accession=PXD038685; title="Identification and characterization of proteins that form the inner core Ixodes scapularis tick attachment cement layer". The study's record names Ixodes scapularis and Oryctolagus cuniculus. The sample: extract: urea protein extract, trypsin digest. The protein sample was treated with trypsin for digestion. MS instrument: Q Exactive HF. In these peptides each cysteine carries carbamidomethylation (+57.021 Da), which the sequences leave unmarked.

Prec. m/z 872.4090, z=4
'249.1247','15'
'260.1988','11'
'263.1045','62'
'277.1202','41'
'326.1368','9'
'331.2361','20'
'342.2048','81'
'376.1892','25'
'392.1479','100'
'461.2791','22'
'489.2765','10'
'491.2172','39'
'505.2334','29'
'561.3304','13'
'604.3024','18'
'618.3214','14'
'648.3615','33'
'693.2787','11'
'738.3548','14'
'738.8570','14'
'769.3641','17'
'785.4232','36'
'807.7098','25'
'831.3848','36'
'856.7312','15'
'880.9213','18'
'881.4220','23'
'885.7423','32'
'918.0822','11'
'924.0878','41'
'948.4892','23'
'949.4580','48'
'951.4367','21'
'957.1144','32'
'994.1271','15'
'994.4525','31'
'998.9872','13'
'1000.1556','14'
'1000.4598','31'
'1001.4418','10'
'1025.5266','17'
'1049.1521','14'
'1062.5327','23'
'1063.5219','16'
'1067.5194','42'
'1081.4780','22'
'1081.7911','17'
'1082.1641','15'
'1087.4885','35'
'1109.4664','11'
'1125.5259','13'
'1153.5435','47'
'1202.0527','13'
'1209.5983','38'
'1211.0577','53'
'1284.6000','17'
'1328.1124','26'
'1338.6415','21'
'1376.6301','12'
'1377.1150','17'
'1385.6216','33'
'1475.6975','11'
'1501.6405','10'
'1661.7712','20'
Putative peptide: IIDFEVDSFN[Deamidated]GDHVHVGEHEFNYHSTEALK
Posterior probability: 0.98
Chemical formula: C156H220N40O52 | Calculated mass: 3485.5800 Da | Precursor mass error: +7.7 ppm | Bonds covered: 24 of 29
Ions assigned:
'249.1247','15' int. FE-28
'260.1988','11' y2
'263.1045','62' int. DF
'277.1202','41' int. FE
'326.1368','9' unknown
'331.2361','20' y3
'342.2048','81' b3
'376.1892','25' int. IDF
'392.1479','100' int. DFE
'461.2791','22' a4
'489.2765','10' b4
'491.2172','39' int. DFEV
'505.2334','29' int. IDFE
'561.3304','13' y5
'604.3024','18' unknown
'618.3214','14' b5
'648.3615','33' y6
'693.2787','11' unknown
'738.3548','14' y12^2+
'738.8570','14' y12^2+ 13C
'769.3641','17' y20^3+
'785.4232','36' y7
'807.7098','25' y21^3+
'831.3848','36' y14^2+
'856.7312','15' y22^3+
'880.9213','18' y15^2+
'881.4220','23' y15^2+ 13C
'885.7423','32' y23^3+
'918.0822','11' unknown
'924.0878','41' y24^3+
'948.4892','23' y8
'949.4580','48' y16^2+
'951.4367','21' unknown
'957.1144','32' y25^3+
'994.1271','15' unknown
'994.4525','31' unknown
'998.9872','13' y17^2+
'1000.1556','14' unknown
'1000.4598','31' unknown
'1001.4418','10' unknown
'1025.5266','17' unknown
'1049.1521','14' y27^3+
'1062.5327','23' y9
'1063.5219','16' unknown
'1067.5194','42' y18^2+
'1081.4780','22' unknown
'1081.7911','17' unknown
'1082.1641','15' unknown
'1087.4885','35' y28^3+
'1109.4664','11' unknown
'1125.5259','13' unknown
'1153.5435','47' y20^2+
'1202.0527','13' y21-18^2+
'1209.5983','38' y10
'1211.0577','53' y21^2+
'1284.6000','17' y22^2+
'1328.1124','26' y23^2+
'1338.6415','21' y11
'1376.6301','12' y24-18^2+
'1377.1150','17' y24-17^2+
'1385.6216','33' y24^2+
'1475.6975','11' y12
'1501.6405','10' unknown
'1661.7712','20' y14